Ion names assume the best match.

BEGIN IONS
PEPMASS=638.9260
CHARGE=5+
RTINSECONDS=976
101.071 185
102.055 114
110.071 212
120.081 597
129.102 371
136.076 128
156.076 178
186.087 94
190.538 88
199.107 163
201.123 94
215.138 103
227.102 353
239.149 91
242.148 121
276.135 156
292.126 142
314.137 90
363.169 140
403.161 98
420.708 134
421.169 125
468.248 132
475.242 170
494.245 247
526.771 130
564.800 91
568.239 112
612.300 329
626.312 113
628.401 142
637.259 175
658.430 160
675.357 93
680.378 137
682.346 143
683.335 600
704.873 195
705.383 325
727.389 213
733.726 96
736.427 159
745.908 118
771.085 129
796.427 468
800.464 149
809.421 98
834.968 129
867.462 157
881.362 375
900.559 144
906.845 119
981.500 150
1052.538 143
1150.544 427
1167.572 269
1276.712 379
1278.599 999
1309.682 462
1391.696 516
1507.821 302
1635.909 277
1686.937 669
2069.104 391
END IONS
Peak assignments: y1 = 156.076; y3 = 475.242; y4 = 612.300; y5 = 683.335; y6 = 796.427; y7 = 867.462; y8 = 981.500; y9 = 1052.538; y9²⁺ = 526.771; y12 = 1309.682; y13²⁺ = 704.873; y14 = 1507.821; y15 = 1635.909; y19 = 2069.104; b3 = 292.126; b4 = 421.169; b5 = 568.239; b8 = 881.362; y13-NH3 = 1391.696; y14-NH3²⁺ = 745.908; b4-H2O = 403.161; b6-H2O = 637.259; internal AN = 186.087; internal PE-CO = 199.107; internal VT = 201.123; internal PE = 227.102; internal LQ = 242.148; internal FQ = 276.135; internal SPE = 314.137; internal SFQ = 363.169; internal PELQ = 468.248; internal PELQAS = 626.312; imm(Q) = 101.071; imm(E) = 102.055; imm(H) = 110.071; imm(F) = 120.081; imm(Y) = 136.076
Candidate: FGSEFSPELQASFQKVVTGVANALAHRYH (0.99)
Modifications: none
Mass error: -1.9 ppm
Matched intensity: 58%
Cleavages seen: 17 of 28
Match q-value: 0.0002
Residues the ladder does not order: F1-S3, S6-E8, L9-Q10, A11-Q14, T18-V20, R27-Y28

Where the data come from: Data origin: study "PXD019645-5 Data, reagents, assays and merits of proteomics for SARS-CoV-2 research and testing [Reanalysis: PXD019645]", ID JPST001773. The protease here was trypsin. Run on Orbitrap Fusion Lumos.